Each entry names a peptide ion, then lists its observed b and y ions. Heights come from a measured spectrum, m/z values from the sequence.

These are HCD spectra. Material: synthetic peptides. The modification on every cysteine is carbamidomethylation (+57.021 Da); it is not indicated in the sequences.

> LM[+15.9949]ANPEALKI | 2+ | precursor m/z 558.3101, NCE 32
132.10: 11 y1
260.20: 76 y2
261.13: 75 b2
332.16: 23 b3
373.28: 21 y3
444.32: 24 y4
446.21: 25 b4
492.76: 2 b9++
501.77: 9 y9++
573.36: 5 y5
670.41: 100 y6
672.30: 8 b6
743.34: 23 b7
784.46: 30 y7
855.49: 98 y8
1002.53: 19 y9

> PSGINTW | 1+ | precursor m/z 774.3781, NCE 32
185.09: 17 b2
205.10: 11 y1
242.11: 100 b3
306.14: 23 y2
355.20: 63 b4
420.19: 9 y3
469.24: 49 b5
570.29: 21 b6

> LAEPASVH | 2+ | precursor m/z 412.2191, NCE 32
156.08: 100 y1
185.13: 74 b2
255.15: 30 y2
255.64: 28 y5++
314.17: 5 b3
342.18: 33 y3
413.21: 32 y4
510.27: 84 y5
639.31: 6 y6
710.35: 13 y7

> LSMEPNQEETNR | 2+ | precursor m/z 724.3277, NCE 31
175.12: 3 y1
201.12: 8 b2
289.16: 2 y2
332.16: 2 b3
390.21: 6 y3
461.21: 4 b4
494.23: 33 y8++
519.25: 8 y4
648.29: 9 y5
776.35: 7 y6
890.40: 8 y7
987.45: 100 y8
1116.49: 12 y9
1247.53: 7 y10
1334.56: 4 y11

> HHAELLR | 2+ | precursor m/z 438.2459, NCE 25
175.12: 6 y1
275.13: 31 b2
369.72: 100 y6++
401.29: 4 y3
475.20: 1 b4
530.33: 8 y4
588.29: 2 b5
601.37: 67 y5
701.37: 3 b6
738.43: 30 y6

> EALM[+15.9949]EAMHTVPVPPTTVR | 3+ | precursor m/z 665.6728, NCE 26
175.12: 2 y1
201.09: 5 b2
287.17: 1 y5++
314.17: 3 b3
335.70: 100 y6++
433.76: 13 y8++
461.21: 1 b4
465.20: 1 b8++
515.72: 14 b9++
565.25: 8 b10++
573.34: 15 y5
613.78: 4 b11++
670.39: 81 y6
767.91: 6 y14++
769.46: 5 y7
841.42: 12 y15++
866.51: 82 y8
897.97: 7 y16++
1030.43: 6 b9
1066.63: 1 y10
1129.50: 15 b10
1325.62: 7 b12

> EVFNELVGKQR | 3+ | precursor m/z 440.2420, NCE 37
175.12: 16 y1
229.12: 4 b2
244.65: 6 y4++
294.18: 10 y5++
303.18: 14 y2
350.73: 7 y6++
415.25: 6 y7++
431.27: 8 y3
472.27: 12 y8++
488.29: 100 y4
545.80: 4 y9++
587.36: 87 y5
700.45: 43 y6
829.49: 25 y7
943.53: 11 y8

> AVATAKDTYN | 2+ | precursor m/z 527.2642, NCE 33
171.11: 81 b2
242.15: 14 b3
343.20: 4 b4
406.69: 1 y7++
640.29: 27 y5
711.33: 43 y6
812.38: 46 y7
883.42: 100 y8
982.48: 2 y9

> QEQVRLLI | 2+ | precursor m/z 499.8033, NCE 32
132.10: 39 y1
245.19: 14 y2
258.11: 17 b2
321.17: 7 b5++
377.71: 7 b6++
386.17: 4 b3
434.26: 41 b7++
514.37: 49 y4
613.44: 48 y5
641.34: 8 b5
741.50: 100 y6
754.42: 13 b6
867.50: 10 b7
870.54: 25 y7

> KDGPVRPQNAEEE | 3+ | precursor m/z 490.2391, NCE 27
148.06: 47 y1
244.13: 4 b2
277.10: 6 y2
327.19: 5 b6++
439.75: 5 b8++
496.77: 12 b9++
497.27: 7 b5
532.29: 33 b10++
596.81: 100 b11++
661.33: 80 b12++

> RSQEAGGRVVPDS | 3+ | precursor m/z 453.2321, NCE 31
106.05: 24 y1
221.08: 2 y2
244.14: 2 b2
251.12: 2 b4++
286.64: 1 b5++
318.13: 17 y3
372.20: 7 b3
421.71: 13 b8++
471.25: 26 b9++
501.24: 16 b4
520.78: 100 b10++
572.28: 2 b5
626.82: 95 b12++
729.39: 1 y7
786.41: 6 y8

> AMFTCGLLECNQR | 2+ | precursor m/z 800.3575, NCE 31
175.12: 11 y1
203.08: 46 b2
303.18: 7 y2
350.15: 19 b3
451.20: 14 b4
575.26: 9 y9++
577.25: 53 y4
611.23: 1 b5
625.78: 4 y10++
668.25: 3 b6
699.32: 3 y11++
706.29: 90 y5
781.34: 6 b7
819.38: 100 y6
894.42: 1 b8
932.46: 23 y7
989.48: 95 y8
1149.51: 67 y9
1250.56: 45 y10
1397.63: 13 y11

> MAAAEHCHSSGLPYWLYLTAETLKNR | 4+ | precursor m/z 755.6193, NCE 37
175.12: 22 y1
203.08: 25 b2
274.12: 19 b3
289.16: 8 y2
417.26: 14 y3
466.76: 16 y8++
498.19: 6 b9++
523.30: 6 y9++
530.34: 12 y4
570.22: 23 b11++
604.84: 8 y10++
611.26: 8 b6
626.76: 35 b12++
631.39: 29 y5
675.29: 17 b13++
756.82: 19 b14++
760.43: 27 y6
831.47: 56 y7
849.86: 9 b15++
884.48: 9 y14++
906.40: 9 b16++
908.35: 9 b8
932.52: 100 y8
1045.60: 51 y9
1208.66: 63 y10
1252.52: 28 b12
1321.75: 22 y11
1507.83: 6 y12